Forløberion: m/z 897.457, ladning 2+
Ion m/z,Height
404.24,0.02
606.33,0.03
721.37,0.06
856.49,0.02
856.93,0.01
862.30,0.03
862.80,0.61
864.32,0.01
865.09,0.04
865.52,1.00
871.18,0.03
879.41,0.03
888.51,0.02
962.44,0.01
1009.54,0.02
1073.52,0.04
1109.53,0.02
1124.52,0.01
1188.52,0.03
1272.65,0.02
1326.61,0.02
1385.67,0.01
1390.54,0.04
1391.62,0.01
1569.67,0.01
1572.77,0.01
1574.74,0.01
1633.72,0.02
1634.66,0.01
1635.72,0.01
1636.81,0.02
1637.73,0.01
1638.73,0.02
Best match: (+304.21)-VSDDQLFYLM(+15.99)SR (confidence 90%)
Monoisotopic mass: 1792.8990 Da | Share of listed intensity explained: 13% | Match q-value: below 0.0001 | Protein: Iron-sulfur cluster assembly protein SufB (KY5_1846c, A0A291Q605)
Ions assigned: 404.24 b1, 606.33 b3, 721.37 b4, 888.51 p-H2O²⁺, 962.44 b6, 1073.52 y8, 1109.53 b7, 1188.52 y9, 1272.65 b8, 1385.67 b9, 1390.54 y11, 1391.62 y11 isotope

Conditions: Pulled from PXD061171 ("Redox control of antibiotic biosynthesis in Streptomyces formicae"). Derived from Streptomyces formicae. Conditions of this sample: material: whole-cell biomass; medium: SFM agar; time: 5 days growth. The peptides come from proteins digested with trypsin. The measurements used Orbitrap Eclipse as the mass spectrometer and CID for fragmentation. Fragment tolerance: 0.5 m/z.